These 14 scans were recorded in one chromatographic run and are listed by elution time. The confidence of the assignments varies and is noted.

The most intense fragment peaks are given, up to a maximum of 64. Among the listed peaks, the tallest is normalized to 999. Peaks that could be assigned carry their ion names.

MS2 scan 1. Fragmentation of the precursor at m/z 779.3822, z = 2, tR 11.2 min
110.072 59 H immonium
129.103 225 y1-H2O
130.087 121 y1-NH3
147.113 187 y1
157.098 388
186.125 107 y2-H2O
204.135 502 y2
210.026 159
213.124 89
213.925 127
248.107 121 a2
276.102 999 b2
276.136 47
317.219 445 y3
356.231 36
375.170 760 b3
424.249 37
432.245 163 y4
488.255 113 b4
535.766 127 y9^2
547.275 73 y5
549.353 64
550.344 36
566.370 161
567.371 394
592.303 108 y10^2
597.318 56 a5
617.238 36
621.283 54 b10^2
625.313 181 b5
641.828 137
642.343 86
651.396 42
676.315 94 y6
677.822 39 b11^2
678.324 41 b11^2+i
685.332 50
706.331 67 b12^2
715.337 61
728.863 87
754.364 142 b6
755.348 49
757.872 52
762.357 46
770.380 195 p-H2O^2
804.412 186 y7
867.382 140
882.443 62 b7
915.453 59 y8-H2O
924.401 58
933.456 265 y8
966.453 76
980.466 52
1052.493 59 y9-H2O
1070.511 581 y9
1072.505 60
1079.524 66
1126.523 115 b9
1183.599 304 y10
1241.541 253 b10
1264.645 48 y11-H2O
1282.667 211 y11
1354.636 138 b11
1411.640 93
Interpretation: [+43.0058]-TMVIHEKEDDLGK 0.70; something unlisted 0.30

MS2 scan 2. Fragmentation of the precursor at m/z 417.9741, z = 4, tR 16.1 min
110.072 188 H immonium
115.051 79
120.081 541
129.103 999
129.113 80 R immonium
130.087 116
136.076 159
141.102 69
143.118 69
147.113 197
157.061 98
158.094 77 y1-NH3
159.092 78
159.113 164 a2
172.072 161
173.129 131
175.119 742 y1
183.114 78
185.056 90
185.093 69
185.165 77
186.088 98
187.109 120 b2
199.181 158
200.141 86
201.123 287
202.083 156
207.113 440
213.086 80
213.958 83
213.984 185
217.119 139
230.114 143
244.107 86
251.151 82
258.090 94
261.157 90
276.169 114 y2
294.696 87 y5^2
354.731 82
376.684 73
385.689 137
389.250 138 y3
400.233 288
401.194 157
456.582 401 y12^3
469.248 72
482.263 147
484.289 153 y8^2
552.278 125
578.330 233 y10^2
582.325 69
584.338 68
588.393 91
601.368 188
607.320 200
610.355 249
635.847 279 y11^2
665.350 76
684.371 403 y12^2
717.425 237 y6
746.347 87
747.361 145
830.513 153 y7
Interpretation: VSNPDSTHIEAKLTR at M+1 0.99
Monoisotopic mass: 1666.8638 Da | Organism: Danio rerio

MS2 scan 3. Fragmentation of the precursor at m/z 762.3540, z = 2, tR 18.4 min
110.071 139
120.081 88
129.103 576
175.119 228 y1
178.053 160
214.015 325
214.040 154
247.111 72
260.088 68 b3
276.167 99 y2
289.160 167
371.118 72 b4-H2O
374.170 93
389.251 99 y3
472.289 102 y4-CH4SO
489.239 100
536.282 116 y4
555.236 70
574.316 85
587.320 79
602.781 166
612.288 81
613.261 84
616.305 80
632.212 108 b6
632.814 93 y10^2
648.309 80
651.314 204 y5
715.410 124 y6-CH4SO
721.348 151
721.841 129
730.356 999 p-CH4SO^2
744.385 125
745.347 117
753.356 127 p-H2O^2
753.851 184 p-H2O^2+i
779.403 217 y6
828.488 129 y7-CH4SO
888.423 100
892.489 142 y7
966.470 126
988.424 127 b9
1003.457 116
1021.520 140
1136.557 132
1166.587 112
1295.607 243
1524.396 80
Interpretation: SGN[+0.9840]ENELKDM[+15.9949]ITR 0.80; SGNEN[+0.9840]ELKDM[+15.9949]ITR 0.15
Organism: Danio rerio

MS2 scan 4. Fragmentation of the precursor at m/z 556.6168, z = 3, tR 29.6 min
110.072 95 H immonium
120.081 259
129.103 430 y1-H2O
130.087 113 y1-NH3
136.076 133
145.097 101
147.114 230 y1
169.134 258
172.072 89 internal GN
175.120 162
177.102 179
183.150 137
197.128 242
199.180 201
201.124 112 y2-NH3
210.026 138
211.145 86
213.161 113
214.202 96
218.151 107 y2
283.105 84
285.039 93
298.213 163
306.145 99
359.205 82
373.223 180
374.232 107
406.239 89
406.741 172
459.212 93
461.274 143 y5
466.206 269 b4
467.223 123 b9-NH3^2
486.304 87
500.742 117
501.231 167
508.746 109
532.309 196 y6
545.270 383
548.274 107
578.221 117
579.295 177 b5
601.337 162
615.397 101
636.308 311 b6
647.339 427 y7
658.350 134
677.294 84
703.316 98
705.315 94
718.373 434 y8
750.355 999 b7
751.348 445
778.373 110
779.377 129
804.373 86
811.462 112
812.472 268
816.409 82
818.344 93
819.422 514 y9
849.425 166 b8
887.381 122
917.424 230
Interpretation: H[+57.0215]VGDLGNVTADASGVAK 0.35; [+57.0215]-HVGDLGNVTADASGVAK 0.20; HVGD[+57.0215]LGNVTADASGVAK 0.20; something unlisted 0.25

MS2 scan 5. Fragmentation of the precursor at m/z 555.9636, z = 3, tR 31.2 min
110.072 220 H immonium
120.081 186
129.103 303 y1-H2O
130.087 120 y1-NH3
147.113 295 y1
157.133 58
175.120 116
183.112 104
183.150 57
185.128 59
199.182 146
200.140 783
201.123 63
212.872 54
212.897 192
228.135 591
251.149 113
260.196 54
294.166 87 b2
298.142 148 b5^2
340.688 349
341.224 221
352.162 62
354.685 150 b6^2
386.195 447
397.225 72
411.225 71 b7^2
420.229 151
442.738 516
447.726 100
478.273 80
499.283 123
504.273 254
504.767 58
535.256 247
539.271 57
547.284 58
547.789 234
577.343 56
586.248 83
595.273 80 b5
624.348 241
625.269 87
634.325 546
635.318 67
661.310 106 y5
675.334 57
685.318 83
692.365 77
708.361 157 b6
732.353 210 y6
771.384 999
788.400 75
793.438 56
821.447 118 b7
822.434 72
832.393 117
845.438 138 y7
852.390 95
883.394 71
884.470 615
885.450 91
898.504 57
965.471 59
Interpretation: RHPM[+15.9949]GLIIALDD[+57.0215]NK 0.35; RHPM[+15.9949]GLIIALD[+57.0215]DNK 0.35; something unlisted 0.30

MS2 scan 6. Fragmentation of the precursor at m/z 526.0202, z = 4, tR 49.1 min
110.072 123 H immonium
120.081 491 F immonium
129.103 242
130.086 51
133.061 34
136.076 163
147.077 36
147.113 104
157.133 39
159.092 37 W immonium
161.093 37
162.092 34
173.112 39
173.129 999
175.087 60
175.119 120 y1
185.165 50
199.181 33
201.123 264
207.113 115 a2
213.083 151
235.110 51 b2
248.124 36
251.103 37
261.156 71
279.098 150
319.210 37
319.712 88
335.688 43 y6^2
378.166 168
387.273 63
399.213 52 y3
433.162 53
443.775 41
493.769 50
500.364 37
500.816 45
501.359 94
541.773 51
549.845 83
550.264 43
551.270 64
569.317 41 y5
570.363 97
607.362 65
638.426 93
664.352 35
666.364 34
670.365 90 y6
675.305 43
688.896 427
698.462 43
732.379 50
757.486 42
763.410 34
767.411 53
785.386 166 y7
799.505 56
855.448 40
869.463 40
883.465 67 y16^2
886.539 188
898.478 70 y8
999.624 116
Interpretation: FSTGANRP[+15.9949]GIWIDTGIHSR 0.15; FSTGANRP[+15.9949]GIWIDTGLHSR 0.15; something unlisted 0.70

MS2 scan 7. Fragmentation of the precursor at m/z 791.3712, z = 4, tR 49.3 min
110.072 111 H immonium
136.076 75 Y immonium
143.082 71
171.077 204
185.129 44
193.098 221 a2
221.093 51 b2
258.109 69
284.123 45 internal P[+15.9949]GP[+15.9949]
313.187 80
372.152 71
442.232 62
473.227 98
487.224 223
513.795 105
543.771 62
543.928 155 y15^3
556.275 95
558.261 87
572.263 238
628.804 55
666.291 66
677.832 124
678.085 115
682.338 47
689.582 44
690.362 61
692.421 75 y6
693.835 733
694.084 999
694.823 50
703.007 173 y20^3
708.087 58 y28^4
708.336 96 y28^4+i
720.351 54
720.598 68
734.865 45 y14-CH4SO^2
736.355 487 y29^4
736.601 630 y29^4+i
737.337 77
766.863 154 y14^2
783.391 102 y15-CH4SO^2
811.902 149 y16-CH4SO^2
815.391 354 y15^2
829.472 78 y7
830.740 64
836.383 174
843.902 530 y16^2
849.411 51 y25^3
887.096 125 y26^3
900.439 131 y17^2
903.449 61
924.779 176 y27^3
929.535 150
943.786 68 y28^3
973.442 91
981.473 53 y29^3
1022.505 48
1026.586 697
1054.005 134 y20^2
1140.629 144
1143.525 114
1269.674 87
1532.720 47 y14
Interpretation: GYP[+15.9949]GP[+15.9949]P[+15.9949]GPDGIP[+15.9949]GHIGPP[+15.9949]GPSSM[+15.9949]DHGFLVTR 0.35; something unlisted 0.65

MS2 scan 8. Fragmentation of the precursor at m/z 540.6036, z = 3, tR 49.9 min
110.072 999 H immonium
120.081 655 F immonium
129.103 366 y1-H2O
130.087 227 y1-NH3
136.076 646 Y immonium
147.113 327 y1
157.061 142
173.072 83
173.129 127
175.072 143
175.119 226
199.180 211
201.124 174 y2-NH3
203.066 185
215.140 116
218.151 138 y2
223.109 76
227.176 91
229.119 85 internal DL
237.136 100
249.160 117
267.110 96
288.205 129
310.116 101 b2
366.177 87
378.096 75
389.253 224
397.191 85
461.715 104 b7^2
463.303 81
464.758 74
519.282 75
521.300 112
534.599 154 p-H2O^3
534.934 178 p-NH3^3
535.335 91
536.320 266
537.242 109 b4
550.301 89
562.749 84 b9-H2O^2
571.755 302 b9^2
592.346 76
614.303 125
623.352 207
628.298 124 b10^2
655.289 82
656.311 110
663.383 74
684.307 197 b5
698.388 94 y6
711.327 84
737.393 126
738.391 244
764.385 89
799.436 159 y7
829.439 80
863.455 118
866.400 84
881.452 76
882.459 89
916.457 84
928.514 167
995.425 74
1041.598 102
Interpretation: H[+57.0215]DLNFHTYGLFAK 0.35; HD[+57.0215]LNFHTYGLFAK 0.20; [+57.0215]-HDLNFHTYGLFAK 0.15; something unlisted 0.30

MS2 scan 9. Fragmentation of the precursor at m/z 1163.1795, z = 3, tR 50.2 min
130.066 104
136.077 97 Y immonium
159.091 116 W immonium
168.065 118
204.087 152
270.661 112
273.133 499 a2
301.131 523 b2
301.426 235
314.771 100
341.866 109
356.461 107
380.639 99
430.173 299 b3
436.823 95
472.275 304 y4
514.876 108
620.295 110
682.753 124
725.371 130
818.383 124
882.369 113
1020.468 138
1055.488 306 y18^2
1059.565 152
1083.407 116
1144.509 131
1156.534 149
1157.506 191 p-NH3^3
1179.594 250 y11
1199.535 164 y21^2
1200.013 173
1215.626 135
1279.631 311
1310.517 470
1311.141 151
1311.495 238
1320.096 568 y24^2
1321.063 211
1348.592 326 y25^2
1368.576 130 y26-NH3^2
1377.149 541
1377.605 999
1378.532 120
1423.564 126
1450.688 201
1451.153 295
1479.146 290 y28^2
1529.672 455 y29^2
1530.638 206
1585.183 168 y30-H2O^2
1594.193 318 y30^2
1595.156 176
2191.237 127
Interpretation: NWETGFGGPGSSSNPC[+57.0215]SQTYH[+57.0215]GPSIHSEPEVK 0.20; NWETGFGGPGSSSNPC[+57.0215]SQTYHGPSIH[+57.0215]SEPEVK 0.10; NWETGFGGPGSSSNPC[+57.0215]SQTYHGPSIHSE[+57.0215]PEVK 0.05; something unlisted 0.65

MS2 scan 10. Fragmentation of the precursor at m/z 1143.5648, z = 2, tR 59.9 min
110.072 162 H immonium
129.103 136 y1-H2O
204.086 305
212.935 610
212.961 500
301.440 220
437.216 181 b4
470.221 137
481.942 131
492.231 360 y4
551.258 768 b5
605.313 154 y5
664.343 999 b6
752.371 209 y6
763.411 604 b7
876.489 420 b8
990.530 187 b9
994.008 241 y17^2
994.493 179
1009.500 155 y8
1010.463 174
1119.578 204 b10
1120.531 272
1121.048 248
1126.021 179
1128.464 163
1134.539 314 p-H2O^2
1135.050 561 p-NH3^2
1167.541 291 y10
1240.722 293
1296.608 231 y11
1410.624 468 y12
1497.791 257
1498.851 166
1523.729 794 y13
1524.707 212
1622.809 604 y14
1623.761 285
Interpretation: LGEHNIVINEGTEQFITS[+27.9949]EK 0.70; LGEHNIVINEGTEQFIT[+27.9949]SEK 0.20

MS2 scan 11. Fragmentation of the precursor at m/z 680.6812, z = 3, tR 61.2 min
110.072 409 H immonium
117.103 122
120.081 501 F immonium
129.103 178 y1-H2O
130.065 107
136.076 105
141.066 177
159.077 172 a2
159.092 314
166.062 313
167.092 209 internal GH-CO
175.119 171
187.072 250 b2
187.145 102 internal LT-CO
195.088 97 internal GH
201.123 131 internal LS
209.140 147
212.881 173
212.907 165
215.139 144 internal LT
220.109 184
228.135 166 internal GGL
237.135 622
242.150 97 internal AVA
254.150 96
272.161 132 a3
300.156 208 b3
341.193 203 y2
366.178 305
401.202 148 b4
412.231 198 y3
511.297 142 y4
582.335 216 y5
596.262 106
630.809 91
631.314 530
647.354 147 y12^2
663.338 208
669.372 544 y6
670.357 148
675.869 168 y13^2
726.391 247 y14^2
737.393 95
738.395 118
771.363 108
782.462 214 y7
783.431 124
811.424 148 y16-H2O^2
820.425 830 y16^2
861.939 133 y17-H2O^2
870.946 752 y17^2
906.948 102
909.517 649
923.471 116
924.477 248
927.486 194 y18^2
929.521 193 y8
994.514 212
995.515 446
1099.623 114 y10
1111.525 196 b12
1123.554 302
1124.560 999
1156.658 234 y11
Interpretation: ADLTGMTGHGGLFLSAVAH[+57.0215]K 0.75; something unlisted 0.25

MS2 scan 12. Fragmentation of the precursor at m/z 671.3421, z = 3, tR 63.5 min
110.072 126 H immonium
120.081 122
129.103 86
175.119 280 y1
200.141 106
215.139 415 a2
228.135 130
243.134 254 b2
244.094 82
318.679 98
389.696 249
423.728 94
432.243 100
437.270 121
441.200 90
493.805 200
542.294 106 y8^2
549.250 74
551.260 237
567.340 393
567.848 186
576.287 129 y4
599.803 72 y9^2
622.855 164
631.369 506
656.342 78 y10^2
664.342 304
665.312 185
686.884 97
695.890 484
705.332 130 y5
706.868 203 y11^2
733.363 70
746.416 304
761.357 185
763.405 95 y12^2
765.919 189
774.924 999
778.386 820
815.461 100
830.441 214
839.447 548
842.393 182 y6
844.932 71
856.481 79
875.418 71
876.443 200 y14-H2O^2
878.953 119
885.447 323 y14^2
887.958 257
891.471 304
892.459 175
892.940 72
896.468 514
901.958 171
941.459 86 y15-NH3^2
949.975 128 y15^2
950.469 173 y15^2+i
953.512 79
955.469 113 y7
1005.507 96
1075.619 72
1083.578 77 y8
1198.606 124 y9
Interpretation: LES[+27.9949]ELTIDKLHEWTNR 0.85; something unlisted 0.15
Monoisotopic mass: 2011.0011 Da | Organism: Danio rerio

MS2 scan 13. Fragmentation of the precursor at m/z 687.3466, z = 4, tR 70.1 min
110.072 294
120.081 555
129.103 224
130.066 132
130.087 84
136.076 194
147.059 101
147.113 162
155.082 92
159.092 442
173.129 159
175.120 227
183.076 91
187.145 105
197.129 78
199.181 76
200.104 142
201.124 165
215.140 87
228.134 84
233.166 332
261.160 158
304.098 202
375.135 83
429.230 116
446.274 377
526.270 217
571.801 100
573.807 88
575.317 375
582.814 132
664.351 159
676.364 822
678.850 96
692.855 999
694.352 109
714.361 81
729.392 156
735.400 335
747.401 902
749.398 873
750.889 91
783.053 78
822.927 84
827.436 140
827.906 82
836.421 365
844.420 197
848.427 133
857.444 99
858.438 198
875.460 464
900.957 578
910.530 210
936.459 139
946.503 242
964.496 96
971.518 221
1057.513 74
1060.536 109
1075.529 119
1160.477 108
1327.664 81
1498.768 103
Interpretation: none found

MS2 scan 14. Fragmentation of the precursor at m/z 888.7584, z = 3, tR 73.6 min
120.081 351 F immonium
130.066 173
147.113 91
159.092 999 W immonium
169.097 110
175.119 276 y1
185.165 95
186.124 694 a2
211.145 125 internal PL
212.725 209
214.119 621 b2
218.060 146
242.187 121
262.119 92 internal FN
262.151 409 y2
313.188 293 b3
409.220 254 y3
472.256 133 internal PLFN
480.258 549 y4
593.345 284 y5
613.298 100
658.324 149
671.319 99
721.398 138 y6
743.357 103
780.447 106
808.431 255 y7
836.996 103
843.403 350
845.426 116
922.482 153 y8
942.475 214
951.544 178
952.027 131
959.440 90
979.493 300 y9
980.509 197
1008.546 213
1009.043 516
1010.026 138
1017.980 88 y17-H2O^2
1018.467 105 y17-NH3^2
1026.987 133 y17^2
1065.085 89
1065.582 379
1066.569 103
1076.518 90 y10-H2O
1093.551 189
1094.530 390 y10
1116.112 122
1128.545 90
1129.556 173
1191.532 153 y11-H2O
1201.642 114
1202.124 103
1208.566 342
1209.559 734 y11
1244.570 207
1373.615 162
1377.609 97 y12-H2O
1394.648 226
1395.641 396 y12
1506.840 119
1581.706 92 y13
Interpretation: NVVNGQPLFNWWDN[+0.9840]GNSQIAFSR 0.70; NVVN[+0.9840]GQPLFNWWDNGNSQIAFSR 0.25
Organism: Danio rerio

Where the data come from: Material from Danio rerio was analysed. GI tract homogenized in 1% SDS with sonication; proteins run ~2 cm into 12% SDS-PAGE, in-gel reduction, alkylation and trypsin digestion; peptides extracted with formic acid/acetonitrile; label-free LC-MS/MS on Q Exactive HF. Sample details: material: gastrointestinal tract. Cleavage enzyme: trypsin. Data were collected with HCD fragmentation on Q Exactive HF.